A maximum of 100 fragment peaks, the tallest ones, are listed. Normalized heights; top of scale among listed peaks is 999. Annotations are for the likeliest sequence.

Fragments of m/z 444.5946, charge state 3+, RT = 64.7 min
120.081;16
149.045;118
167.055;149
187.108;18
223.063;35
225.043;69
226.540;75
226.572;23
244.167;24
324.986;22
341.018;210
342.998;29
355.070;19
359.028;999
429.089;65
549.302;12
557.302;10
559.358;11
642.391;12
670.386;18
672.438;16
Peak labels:
mz,ion
244.167,y2
549.302,y5
557.302,b5
670.386,b6
642.391,a6
120.081,immonium F
Peptide: ARIESLLASFPK
Confidence in the match: 90%
Modified residues: none; Mass error: +0.8 ppm; Intensity explained: 5%; Bond coverage: 4 of 11; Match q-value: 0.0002; Order not fixed by the main ion series: A1-S5, A8-F10, P11-K12

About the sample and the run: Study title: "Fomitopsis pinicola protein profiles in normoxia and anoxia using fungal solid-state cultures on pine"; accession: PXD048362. Organism of origin: Fomitopsis pinicola. The proteins underwent trypsin digestion. Instrument | Orbitrap Exploris 480.